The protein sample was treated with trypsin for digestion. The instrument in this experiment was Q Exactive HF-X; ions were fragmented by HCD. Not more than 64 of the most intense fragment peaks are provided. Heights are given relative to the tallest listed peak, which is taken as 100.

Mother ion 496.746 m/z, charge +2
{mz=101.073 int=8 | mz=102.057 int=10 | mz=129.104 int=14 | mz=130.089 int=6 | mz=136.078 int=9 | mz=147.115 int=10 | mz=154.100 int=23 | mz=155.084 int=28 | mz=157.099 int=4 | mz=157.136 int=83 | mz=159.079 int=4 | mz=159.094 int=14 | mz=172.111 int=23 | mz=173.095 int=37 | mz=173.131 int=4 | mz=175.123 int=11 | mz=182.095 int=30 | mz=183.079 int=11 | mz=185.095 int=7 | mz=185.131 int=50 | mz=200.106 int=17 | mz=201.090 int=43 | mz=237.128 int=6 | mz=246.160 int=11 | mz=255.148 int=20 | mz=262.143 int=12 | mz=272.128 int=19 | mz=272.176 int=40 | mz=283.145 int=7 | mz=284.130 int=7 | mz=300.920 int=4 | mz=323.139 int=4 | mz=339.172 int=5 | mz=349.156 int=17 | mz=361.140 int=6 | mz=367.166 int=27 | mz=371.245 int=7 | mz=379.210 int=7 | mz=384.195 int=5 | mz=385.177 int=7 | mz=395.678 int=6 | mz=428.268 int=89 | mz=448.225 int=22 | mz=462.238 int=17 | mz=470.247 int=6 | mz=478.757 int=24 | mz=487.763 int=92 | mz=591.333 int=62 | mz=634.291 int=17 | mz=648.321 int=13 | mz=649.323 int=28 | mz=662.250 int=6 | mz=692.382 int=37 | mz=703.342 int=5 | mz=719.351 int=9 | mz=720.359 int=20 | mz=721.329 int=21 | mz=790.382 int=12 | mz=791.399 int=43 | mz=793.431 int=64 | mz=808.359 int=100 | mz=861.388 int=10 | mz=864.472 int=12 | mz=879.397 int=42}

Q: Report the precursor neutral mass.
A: 991.477 Da, the result of (m/z minus 1.00728) times 2.

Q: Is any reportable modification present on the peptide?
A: Nope.

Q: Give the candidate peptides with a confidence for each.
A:
- LASSGEWDK 99%

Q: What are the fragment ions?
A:
| m/z | ion |
|---|---|
| 147.115 | y1 +K |
| 262.143 | y2 +D |
| 448.225 | y3 +W |
| 634.291 | y5 +GE |
| 721.329 | y6 +S |
| 808.359 | y7 +S |
| 879.397 | y8 +A |
| 185.131 | b2 +LA |
| 129.104 | y1-18 |
| 130.089 | y1-17 |
| 395.678 | y7-18^2 |
| 861.388 | y8-18 |
| 157.136 | a2 |
| 361.140 | SSGE internal |
| 102.057 | E immonium |
| 159.094 | W immonium |